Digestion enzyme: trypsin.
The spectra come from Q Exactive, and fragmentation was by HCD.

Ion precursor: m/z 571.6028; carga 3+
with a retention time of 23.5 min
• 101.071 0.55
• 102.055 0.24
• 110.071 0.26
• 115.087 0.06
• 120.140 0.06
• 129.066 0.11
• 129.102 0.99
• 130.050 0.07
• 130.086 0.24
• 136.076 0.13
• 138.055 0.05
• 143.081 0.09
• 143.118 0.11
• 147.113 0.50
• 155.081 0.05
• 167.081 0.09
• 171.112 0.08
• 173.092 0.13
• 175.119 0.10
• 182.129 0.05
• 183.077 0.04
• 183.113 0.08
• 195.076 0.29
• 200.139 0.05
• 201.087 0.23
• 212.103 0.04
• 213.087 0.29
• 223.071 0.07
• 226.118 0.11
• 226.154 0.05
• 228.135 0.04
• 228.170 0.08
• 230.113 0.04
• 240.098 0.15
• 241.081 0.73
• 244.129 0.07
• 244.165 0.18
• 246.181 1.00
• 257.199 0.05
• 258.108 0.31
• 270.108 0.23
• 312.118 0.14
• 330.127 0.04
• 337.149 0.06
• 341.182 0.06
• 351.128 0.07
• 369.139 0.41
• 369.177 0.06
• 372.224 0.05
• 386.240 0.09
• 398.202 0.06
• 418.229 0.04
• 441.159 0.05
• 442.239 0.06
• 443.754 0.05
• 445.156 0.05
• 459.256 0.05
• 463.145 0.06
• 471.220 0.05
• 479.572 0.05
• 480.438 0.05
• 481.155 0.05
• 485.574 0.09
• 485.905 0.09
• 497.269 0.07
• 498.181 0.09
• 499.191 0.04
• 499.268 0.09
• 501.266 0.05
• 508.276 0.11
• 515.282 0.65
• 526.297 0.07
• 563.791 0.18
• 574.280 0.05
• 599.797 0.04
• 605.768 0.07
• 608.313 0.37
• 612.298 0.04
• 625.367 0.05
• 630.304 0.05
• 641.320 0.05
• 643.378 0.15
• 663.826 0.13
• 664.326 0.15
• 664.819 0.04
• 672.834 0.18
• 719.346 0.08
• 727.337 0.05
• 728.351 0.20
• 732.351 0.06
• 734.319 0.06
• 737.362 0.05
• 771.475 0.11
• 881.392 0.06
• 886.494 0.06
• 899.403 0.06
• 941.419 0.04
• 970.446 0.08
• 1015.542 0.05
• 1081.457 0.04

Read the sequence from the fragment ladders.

Precursor at m/z 571.6028 and 3+, hence neutral mass 1711.787 Da.

Beginning at water plus a proton (19.018), read the y ions from the C-terminus:
y1 147.113: +128.095 = K
y2 246.181: +99.068 = V
y4 418.229: +172.048 = a gap (could be D + G, in either order)
y5 515.282: +97.053 = P
y6 643.378: +128.096 = K
y7 771.475: +128.097 = K
y8 886.494: +115.019 = D
y9 1015.542: +129.048 = E
The whole peptide (MH+) lies 697.25 above the last y ion, matching an unresolved gap

With a proton (1.007) as the starting point, the b ladder from the N-terminus reads:
b2 241.081: +240.074 = a gap (could be C + H, in either order)
b3 369.139: +128.058 = Q
b4 498.181: +129.042 = E

From b 498.181, y 1015.542 and the neutral mass: 200.08 = a gap (could be A + E, or C + P, in either order)

Result: [gap 240.074]QE[gap 200.08]EDKKP[gap 172.048]VK, incomplete where a mass is shown.

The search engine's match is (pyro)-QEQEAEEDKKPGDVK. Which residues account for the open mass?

- (pyro)-QE: calculated 240.075, observed 240.074
- AE: calculated 200.080, observed 200.08
- GD: calculated 172.048, observed 172.048
Peptide mass: 1711.790 Da (calculated).

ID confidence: 99%
Peak assignments:
* 101.071 = immonium Q
* 102.055 = immonium E
* 129.102 = y1-H2O
* 130.086 = y1-NH3
* 147.113 = y1
* 155.081 = PG internal
* 173.092 = EA-CO internal
* 183.077 = EA-H2O internal
* 201.087 = EA internal
* 213.087 = a2
* 223.071 = b2-H2O
* 226.154 = KP internal
* 228.170 = y2-H2O
* 230.113 = EQ-CO internal
* 240.098 = EQ-H2O internal
* 241.081 = b2
* 244.129 = DK internal
* 246.181 = y2
* 257.199 = KK internal
* 258.108 = EQ internal
* 270.108 = PGD internal
* 312.118 = EAE-H2O internal
* 330.127 = EAE internal
* 351.128 = b3-H2O
* 369.139 = b3
* 369.177 = PGDV internal
* 372.224 = DKK internal
* 386.240 = y7++
* 398.202 = KPGD internal
* 418.229 = y4
* 443.754 = y8++
* 445.156 = AEED internal
* 481.155 = b4-NH3
* 497.269 = y5-H2O
* 498.181 = b4
* 499.268 = y9-H2O++
* 501.266 = EDKK internal
* 508.276 = y9++
* 515.282 = y5
* 563.791 = y10-H2O++
* 599.797 = y11-NH3++
* 608.313 = y11++
* 625.367 = y6-H2O
* 643.378 = y6
* 663.826 = y12-H2O++
* 664.326 = y12-NH3++
* 672.834 = y12++
* 728.351 = y13-NH3++
* 734.319 = b13++
* 771.475 = y7
* 886.494 = y8
* 1015.542 = y9